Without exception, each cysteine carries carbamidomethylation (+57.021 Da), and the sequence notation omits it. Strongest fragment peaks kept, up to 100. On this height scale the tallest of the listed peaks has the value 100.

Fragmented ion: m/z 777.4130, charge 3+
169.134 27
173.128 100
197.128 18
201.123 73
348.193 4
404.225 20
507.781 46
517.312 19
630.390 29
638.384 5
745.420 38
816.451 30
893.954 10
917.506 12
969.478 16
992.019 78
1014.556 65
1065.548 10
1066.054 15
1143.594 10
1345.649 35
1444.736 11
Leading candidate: SIFPVVDKVSDEPTADLLTQR [0.99]
Molecular formula: C103H168N26O35
Monoisotopic mass: 2329.2165 Da
Precursor error: +0.3 ppm
Intensity explained: 98%
Bond coverage: 13 of 20
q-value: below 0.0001
Protein match: DNA-binding stress protein (dps, Q88NJ7)
Protein positions: 119-139
Organism: Pseudomonas putida
Observed mass: 2329.217 Da
Fragment annotation:
- 169.134: internal PV-28
- 173.128: a2
- 197.128: internal PV
- 201.123: b2
- 348.193: b3
- 404.225: y3
- 507.781: y9^2
- 517.312: y4
- 630.390: y5
- 638.384: internal PVVDKV
- 745.420: y6
- 816.451: y7
- 893.954: y16^2
- 917.506: y8
- 992.019: y18^2
- 1014.556: y9
- 1065.548: y19^2
- 1066.054: y19^2 isotope
- 1143.594: y10
- 1345.649: y12
- 1444.736: y13

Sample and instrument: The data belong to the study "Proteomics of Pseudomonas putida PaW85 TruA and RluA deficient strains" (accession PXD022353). Biological source: Pseudomonas putida KT2440. Recorded for this sample: strain: PaW85 (KT2440 isogenic); material: whole cells; genotype: truA deletion; medium: M9 glucose + casamino acids; time: mid-log phase. The sample was digested using trypsin. Mass spectrometer used: LTQ Orbitrap XL.